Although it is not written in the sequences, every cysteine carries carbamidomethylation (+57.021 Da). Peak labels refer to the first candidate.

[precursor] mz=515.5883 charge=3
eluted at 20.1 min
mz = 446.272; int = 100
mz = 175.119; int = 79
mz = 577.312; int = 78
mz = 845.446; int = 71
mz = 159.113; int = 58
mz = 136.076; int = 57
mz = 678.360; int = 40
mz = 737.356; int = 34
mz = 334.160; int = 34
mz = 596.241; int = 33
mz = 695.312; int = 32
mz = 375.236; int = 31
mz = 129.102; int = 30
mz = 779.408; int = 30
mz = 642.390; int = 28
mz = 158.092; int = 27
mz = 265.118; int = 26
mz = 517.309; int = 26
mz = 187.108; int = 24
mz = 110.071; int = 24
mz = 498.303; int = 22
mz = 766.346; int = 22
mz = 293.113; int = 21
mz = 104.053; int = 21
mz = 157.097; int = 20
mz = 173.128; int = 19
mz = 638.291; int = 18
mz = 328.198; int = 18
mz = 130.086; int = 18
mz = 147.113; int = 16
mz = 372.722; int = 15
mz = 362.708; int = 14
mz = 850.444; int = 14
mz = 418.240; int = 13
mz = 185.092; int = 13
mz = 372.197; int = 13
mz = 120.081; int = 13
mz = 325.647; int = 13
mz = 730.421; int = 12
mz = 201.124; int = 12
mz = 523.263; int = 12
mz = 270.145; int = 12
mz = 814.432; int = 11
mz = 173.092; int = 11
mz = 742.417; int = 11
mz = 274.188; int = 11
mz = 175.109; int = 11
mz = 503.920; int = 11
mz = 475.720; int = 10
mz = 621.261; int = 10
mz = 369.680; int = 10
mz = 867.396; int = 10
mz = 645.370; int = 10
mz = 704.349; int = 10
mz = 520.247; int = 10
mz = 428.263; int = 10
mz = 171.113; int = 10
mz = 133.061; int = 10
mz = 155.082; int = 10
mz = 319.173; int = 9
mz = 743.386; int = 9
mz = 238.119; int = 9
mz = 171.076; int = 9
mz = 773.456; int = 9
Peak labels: 104.053 is immonium M | 110.071 is immonium H | 158.092 is y1-17 | 175.119 is y1 | 274.188 is y2 | 375.236 is y3 | 428.263 is y4-18 | 446.272 is y4 | 475.720 is b10-18(2+) | 577.312 is y5 | 596.241 is b6 | 678.360 is y6 | 695.312 is b7 | 766.346 is b8 | 779.408 is y7 | 850.444 is y8 | 867.396 is b9
Sequences that fit:
* GSGHQEVATTMATVR (99%)
Mods: none
Formula: C62H105N21O23S
Calculated monoisotopic mass: 1543.7413 Da
Bonds covered: 9 of 14
Taxon: Mycobacterium tuberculosis
Observed mass: 1543.743 Da
Order taken from the database: G1-E6

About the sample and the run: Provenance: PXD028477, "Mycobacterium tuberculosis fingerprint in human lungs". Organisms in this study: Homo sapiens and Mycobacterium tuberculosis H37Rv. The protein sample was treated with trypsin for digestion. Analysis was carried out on Q Exactive HF-X.